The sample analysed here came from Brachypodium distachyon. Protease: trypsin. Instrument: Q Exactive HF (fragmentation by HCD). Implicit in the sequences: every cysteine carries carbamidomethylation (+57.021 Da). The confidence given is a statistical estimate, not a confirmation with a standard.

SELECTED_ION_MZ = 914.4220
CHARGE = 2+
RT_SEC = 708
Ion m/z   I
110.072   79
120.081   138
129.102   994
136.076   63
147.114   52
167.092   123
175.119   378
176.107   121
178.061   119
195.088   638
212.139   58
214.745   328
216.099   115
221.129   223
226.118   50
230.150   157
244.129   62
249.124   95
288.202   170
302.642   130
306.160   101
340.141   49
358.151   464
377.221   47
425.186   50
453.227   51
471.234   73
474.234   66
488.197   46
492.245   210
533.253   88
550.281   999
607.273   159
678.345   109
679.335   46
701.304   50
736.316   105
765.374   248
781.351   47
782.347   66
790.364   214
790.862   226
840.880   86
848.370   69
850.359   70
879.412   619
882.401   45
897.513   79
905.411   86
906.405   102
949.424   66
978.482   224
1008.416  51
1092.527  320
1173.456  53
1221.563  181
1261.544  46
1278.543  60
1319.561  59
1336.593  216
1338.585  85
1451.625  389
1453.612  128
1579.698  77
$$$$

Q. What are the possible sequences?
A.
1. FTKDDENVNSQPFMR (prob. 99%)

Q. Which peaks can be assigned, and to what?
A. 175.119 y(1) | 306.160 y(2) | 453.227 y(3) | 550.281 y(4) | 678.345 y(5) | 765.374 y(6) | 879.412 y(7) | 978.482 y(8) | 1092.527 y(9) | 1221.563 y(10) | 1336.593 y(11) | 1451.625 y(12) | 790.364 y(13)^2 | 840.880 y(14)^2 | 249.124 b(2) | 377.221 b(3) | 492.245 b(4) | 607.273 b(5) | 736.316 b(6) | 850.359 b(7) | 949.424 b(8) | 533.253 y(4)-NH3 | 1319.561 y(11)-NH3 | 781.351 y(13)-H2O^2 | 474.234 b(4)-H2O | 1261.544 b(11)-NH3 | 221.129 a(2) | 905.411 precursor-H2O^2 | 212.139 internal TK-H2O | 216.099 internal SQ | 226.118 internal QP | 230.150 internal TK | 244.129 internal KD | 488.197 internal KDDE | 120.081 immonium F | 790.862 y(13)^2 M+1

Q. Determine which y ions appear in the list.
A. y1, y2, y3, y4, y5, y6, y7, y8, y9, y10, y11, y12, y13 and y14.